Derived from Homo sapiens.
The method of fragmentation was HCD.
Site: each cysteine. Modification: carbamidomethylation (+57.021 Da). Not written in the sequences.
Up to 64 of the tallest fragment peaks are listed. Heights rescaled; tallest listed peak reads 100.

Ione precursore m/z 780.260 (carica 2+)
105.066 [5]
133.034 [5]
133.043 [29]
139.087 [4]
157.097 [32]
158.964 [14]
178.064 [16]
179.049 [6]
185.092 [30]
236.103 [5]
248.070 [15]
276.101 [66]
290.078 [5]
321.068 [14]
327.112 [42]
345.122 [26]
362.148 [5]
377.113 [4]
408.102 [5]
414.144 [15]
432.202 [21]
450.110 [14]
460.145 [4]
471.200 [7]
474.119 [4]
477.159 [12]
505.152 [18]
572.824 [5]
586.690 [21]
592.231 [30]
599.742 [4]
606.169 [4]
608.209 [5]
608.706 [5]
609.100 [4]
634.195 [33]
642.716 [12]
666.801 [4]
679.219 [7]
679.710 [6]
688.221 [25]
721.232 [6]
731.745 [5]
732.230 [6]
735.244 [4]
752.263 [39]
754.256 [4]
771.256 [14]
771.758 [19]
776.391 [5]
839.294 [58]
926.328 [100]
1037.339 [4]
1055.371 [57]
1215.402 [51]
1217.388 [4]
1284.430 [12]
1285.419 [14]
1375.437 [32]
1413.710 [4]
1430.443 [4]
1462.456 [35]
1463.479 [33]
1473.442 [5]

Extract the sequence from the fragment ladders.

At charge 2+, a precursor m/z of 780.260 gives a neutral mass of 1558.505 Da.

Starting from water plus a proton (19.018), the y series reads from the C-terminus:
y1 179.049: +160.031 = C(+57.02)
y2 276.101: +97.052 = P
y3 432.202: +156.101 = R
y4 592.231: +160.029 = C(+57.02)
y5 752.263: +160.032 = C(+57.02)
y6 839.294: +87.031 = S
y7 926.328: +87.034 = S
y8 1055.371: +129.043 = E
y9 1215.402: +160.031 = C(+57.02)
y10 1375.437: +160.035 = C(+57.02)
y11 1462.456: +87.019 = S
From the last y ion up to MH+: 97.06 = P

Stepping through the b ions from the N-terminus, beginning from a proton (1.007):
b2 185.092: +184.085 = a gap consistent with P + S
b3 345.122: +160.030 = C(+57.02)
b4 505.152: +160.030 = C(+57.02)
b5 634.195: +129.043 = E
b6 721.232: +87.037 = S
b(n) 1284.430: +563.198 = a stretch of undetermined residues
Subtract the last b ion from the whole peptide (MH+, less water): 257.07 = a gap consistent with C(+57.02) + P

The peptide PSCCESSCCRPC is the match, with a theoretical mass of 1558.509 Da.

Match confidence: 0.99
Fragment annotation: {"179.049": "y1", "276.101": "y2", "432.202": "y3", "592.231": "y4", "752.263": "y5", "839.294": "y6", "926.328": "y7", "1055.371": "y8", "1215.402": "y9", "608.209": "y9²⁺", "1375.437": "y10", "688.221": "y10²⁺", "1462.456": "y11", "185.092": "b2", "345.122": "b3", "505.152": "b4", "634.195": "b5", "721.232": "b6", "1284.430": "b10", "642.716": "b10²⁺", "735.244": "y5-NH3", "679.219": "y10-H2O²⁺", "679.710": "y10-NH3²⁺", "327.112": "b3-H2O", "157.097": "a2", "477.159": "a4", "771.256": "precursor-H2O²⁺", "248.070": "internal SC", "290.078": "internal CE", "321.068": "internal CC", "377.113": "internal CES", "408.102": "internal SCC", "450.110": "internal CCE", "133.043": "imm. C(cam)", "608.706": "y9²⁺ isotope", "771.758": "precursor-H2O²⁺ isotope"}